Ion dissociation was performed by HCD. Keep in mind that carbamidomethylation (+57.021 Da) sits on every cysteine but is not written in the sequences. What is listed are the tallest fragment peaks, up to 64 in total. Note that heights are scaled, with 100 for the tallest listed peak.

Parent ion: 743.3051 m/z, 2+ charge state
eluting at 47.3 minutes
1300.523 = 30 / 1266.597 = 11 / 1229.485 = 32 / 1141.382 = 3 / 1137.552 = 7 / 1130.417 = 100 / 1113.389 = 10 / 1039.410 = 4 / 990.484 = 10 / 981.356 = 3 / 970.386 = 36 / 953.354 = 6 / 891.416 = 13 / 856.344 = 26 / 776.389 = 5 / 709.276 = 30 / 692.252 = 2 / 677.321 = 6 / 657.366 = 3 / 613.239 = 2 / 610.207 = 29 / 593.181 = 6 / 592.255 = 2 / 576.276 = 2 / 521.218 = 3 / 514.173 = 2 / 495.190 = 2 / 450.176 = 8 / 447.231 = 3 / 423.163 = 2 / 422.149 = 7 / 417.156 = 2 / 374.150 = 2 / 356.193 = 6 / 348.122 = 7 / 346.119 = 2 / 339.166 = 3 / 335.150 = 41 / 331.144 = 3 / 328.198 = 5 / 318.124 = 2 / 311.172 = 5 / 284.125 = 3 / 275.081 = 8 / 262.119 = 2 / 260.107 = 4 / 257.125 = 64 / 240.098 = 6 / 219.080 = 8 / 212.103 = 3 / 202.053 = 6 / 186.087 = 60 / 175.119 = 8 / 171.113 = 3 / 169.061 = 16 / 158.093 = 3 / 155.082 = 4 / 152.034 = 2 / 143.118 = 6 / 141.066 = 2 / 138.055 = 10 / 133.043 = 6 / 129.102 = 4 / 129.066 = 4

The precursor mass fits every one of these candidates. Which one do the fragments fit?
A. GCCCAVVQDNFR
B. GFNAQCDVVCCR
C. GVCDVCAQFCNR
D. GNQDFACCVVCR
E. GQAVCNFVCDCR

Choose E, GQAVCNFVCDCR. Counting the matched b and y ions gives 1 for A, 2 for B, 1 for C, 2 for D and 13 for E.

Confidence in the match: very strong, 99%
Peak labels: 133.043 (immonium C(cam)) | 143.118 (internal AV-CO) | 158.093 (a2) | 169.061 (b2-NH3) | 171.113 (internal AV) | 175.119 (y1) | 186.087 (b2) | 240.098 (b3-NH3) | 257.125 (b3) | 260.107 (internal VC) | 262.119 (internal NF) | 275.081 (internal CN) | 318.124 (y2-NH3) | 328.198 (a4) | 331.144 (internal AVC) | 335.150 (y2) | 339.166 (b4-NH3) | 356.193 (b4) | 374.150 (internal VCN) | 422.149 (internal CNF) | 450.176 (y3) | 521.218 (internal VCNF) | 593.181 (y4-NH3) | 610.207 (y4) | 613.239 (b6-NH3) | 692.252 (y5-NH3) | 709.276 (y5) | 856.344 (y6) | 953.354 (y7-NH3) | 970.386 (y7) | 1113.389 (y8-NH3) | 1130.417 (y8) | 1229.485 (y9) | 1300.523 (y10)